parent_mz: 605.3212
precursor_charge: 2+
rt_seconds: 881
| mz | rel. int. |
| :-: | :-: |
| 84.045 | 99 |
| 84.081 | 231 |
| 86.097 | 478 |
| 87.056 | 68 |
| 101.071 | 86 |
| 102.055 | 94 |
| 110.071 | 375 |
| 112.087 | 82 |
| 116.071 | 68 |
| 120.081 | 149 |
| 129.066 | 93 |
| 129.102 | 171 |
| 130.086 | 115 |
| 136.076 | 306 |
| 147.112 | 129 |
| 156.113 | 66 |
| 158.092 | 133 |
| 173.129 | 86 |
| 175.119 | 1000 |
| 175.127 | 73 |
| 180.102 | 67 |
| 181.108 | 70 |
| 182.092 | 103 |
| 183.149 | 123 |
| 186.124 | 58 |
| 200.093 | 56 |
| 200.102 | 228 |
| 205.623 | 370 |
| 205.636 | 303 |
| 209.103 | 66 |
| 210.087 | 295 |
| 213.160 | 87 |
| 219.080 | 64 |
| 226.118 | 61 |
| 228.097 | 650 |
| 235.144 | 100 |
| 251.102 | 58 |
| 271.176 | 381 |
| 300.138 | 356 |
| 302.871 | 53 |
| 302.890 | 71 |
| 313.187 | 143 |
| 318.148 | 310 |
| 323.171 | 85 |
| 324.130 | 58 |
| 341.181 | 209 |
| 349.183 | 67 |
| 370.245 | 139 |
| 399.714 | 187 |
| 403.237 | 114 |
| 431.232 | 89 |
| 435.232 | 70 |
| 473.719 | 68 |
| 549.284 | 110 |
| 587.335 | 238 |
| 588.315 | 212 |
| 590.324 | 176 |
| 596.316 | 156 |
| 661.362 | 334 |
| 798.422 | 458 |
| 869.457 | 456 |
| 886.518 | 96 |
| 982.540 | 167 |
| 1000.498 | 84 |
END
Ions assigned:
175.119  y1+
228.097  b2+
86.097  imm(L/I)
798.422  y7+
869.457  y8+
110.071  imm(H)
661.362  y6+
210.087  b2-H2O+
200.102  a2+
341.181  b3+
399.714  y7++
590.324  y5+
982.540  y9+
596.316  parent-H2O++
313.187  a3+
158.092  y1-NH3+
84.045  imm(Q-NH3)
129.066  a1+
431.232  b8++
101.071  imm(Q)
323.171  b3-H2O+
112.087  imm(R-NH3)
181.108  internal AH-CO
435.232  y8++
87.056  imm(N)
349.183  y3+
209.103  internal AH
Proposed peptides:
1) (+42.01)-NALAHALQSSR, 60%
Observed mass: 1208.628 Da

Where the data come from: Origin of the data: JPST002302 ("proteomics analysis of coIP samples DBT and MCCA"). The sample was prepared from Mus musculus. The protein sample was treated with trypsin for digestion. Tandem mass spectra were obtained on Q Exactive by means of HCD fragmentation.